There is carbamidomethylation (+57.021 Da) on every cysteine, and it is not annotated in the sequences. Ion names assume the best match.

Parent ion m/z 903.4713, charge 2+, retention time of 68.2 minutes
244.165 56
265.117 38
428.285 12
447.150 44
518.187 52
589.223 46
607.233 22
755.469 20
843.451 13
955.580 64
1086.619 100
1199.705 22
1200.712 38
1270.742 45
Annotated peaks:
ion	m/z
y(2)	244.165
a(2)	265.117
y(4)	428.285
b(4)-H2O	447.150
b(5)-H2O	518.187
b(6)-H2O	589.223
b(6)	607.233
y(7)	755.469
y(9)	955.580
y(10)	1086.619
y(11)	1199.705
y(12)	1270.742
Rank 1: EYGDAAIMSLVLDALPK
Conf.: 90%
Alternative assignments: n/a
Chemical formula: C81H132N18O26S
Mass error: -0.0 ppm
Share of listed intensity explained: 91%
Backbone bonds with an ion: 7 of 16
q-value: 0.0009
Neutral mass: 1804.928 Da
Residues the ladder does not order: E1-A5, S9-L10, V11-D13, A14-L15, P16-K17

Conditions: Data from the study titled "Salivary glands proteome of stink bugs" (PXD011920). The sample: material: salivary glands (mature females); extract: soluble protein, trypsin digest. The protease used was trypsin. Run on Q Exactive Plus.